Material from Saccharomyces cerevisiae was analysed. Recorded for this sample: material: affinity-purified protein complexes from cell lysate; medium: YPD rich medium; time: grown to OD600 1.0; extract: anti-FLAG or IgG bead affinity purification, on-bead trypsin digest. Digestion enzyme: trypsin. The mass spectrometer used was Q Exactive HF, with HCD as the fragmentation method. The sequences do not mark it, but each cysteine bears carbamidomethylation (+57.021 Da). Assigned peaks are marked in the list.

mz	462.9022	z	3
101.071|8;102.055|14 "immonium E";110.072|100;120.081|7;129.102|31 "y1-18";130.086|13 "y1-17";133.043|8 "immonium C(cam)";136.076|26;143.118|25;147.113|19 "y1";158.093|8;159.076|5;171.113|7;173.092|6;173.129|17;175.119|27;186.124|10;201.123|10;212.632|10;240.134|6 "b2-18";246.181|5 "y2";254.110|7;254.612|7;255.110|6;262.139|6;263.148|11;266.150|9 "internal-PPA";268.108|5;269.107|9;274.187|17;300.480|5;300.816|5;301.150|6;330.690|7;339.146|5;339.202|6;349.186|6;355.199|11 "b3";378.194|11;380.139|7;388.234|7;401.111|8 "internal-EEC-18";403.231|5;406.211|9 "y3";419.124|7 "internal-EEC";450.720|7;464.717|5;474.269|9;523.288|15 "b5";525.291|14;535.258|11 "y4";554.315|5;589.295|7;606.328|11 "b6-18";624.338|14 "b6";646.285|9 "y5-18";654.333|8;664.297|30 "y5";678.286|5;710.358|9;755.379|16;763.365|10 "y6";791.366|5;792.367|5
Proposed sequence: KEPPATVEECVK (confidence 99%)
Mods: only the fixed ones; Chemical formula: C59H99N15O21S; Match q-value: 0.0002; Protein's organism: Saccharomyces cerevisiae; Observed mass: 1385.685 Da; Order not fixed by the main ion series: K1-P3, P4-A5